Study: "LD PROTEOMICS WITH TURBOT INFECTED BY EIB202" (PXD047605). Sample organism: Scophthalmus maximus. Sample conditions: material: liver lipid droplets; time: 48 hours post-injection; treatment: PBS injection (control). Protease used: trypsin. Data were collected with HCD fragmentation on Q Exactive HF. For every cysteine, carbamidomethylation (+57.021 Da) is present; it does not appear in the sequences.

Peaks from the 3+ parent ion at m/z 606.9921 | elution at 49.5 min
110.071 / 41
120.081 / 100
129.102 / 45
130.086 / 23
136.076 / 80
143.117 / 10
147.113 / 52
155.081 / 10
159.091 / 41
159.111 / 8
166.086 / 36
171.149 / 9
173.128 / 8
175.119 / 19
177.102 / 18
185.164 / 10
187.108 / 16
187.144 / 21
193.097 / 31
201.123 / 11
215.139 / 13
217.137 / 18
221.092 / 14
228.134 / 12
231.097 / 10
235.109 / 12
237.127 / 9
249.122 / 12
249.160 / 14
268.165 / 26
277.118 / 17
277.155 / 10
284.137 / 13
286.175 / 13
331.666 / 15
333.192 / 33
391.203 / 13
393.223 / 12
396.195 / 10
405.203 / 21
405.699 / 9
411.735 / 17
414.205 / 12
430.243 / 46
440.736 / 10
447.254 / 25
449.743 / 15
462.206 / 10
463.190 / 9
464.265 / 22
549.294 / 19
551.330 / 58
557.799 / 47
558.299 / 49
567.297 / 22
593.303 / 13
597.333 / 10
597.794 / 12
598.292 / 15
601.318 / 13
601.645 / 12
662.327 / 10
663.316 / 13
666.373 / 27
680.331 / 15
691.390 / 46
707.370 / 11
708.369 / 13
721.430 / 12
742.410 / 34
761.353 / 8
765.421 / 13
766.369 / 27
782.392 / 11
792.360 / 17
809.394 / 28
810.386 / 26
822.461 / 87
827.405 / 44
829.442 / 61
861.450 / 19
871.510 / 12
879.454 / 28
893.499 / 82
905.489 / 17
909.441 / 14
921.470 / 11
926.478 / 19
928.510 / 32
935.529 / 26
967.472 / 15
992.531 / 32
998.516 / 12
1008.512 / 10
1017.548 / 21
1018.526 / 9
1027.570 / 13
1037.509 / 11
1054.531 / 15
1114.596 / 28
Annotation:
147.11 → y1 +K
333.19 → y2 +W
430.24 → y3 +P
666.37 → y5 +VH
822.46 → y7 +GV
411.74 → y7^2+
893.50 → y8 +A
447.25 → y8^2+
593.30 → b5
680.33 → b6 +S
827.41 → b7 +F
414.21 → b7^2+
926.48 → b8 +V
1054.53 → b10 +AG
129.10 → y1-18
130.09 → y1-17
549.29 → y4-18
462.21 → b4-18
463.19 → b4-17
662.33 → b6-18
663.32 → b6-17
331.67 → b6-18^2+
809.39 → b7-18
810.39 → b7-17
405.20 → b7-18^2+
909.44 → b8-17
1037.51 → b10-17
601.32 → precursor-17^3+
228.13 → internal VAG
393.22 → internal GVVH
110.07 → imm H
120.08 → imm F
159.09 → imm W
Call: QDVHLSFVAGVVHPWK
Probability: 0.99
Not ruled out: n/a
Mods: none | Chemical formula: C86H127N23O21 | Monoisotopic mass: 1817.9577 Da | Mass error: -1.8 ppm | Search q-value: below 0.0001 | Observed mass: 1817.954 Da
Looks chimeric with: VSVVSPEDILR/2 at m/z 607.34, with y1 175.12, b2 187.11, b3 286.18, y6 742.41, y7 829.44, y8 928.51